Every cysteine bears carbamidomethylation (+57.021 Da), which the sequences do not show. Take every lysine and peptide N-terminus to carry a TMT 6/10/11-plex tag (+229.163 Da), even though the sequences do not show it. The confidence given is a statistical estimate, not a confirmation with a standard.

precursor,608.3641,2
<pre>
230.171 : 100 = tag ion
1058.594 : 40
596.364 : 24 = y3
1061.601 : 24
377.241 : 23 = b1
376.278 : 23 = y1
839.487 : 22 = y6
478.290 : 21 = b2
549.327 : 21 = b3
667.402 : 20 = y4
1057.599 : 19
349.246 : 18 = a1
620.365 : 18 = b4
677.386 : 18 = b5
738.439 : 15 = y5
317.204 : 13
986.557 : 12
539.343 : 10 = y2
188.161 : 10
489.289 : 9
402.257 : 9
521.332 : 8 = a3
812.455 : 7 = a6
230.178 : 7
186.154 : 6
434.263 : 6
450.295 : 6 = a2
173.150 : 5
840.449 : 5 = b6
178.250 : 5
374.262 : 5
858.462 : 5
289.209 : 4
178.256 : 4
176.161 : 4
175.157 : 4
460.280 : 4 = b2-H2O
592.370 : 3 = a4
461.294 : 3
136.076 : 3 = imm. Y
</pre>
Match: FTAAGYK (0.99)
Formula: C52[13C]8H92N10[15N]2O14
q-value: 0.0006
From protein: Corrinoid protein DSY3155 (DSY3155, Q24SP8)
Measured neutral mass: 1214.714 Da
Cleavage: one end was not made by the enzyme

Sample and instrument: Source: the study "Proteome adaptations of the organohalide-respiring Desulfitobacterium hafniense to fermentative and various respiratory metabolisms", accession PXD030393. The biological material was derived from Desulfitobacterium hafniense DCB-2. Enzyme used for proteolysis: trypsin. For these measurements the instrument was Orbitrap Fusion Lumos and fragmentation was done by HCD.